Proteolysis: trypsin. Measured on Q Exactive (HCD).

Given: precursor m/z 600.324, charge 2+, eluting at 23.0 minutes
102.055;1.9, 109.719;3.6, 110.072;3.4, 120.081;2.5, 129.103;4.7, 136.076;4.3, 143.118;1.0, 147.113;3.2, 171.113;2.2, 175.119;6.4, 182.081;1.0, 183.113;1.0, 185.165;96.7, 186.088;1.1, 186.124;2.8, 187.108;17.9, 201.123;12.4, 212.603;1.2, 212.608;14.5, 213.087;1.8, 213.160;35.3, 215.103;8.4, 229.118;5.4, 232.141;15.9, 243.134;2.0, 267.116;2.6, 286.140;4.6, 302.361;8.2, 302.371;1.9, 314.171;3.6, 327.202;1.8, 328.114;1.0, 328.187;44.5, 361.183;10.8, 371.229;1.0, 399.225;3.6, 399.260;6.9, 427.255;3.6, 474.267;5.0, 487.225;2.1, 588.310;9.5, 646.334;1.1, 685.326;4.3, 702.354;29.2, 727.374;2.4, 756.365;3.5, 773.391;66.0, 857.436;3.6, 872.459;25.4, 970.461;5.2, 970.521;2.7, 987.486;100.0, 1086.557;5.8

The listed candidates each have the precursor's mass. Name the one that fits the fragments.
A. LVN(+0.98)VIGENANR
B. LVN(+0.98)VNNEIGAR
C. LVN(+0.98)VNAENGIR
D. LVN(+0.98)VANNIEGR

D, sequence LVN(+0.98)VANNIEGR. How many b and y ions match? 8 for A, 8 for B, 9 for C and 13 for D.

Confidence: 99%
Fragment ions: y9 987.486, a2 185.165, y7 773.391, b3 328.187, b2 213.160, y6 702.354, y8 872.459, internal-VN(+0.98)-CO 187.108, y2 232.141, y3 361.183, y5 588.310, internal-VN(+0.98) 215.103, a4 399.260, y1 175.119, y10 1086.557, y9-NH3 970.461, y4 474.267, internal-N(+0.98)VA 286.140, y6-NH3 685.326, internal-VN(+0.98)V 314.171, b4 427.255, y7-NH3 756.365, internal-VA 171.113, internal-IE 243.134, immonium E 102.055, internal-AN 186.088, internal-VA-CO 143.118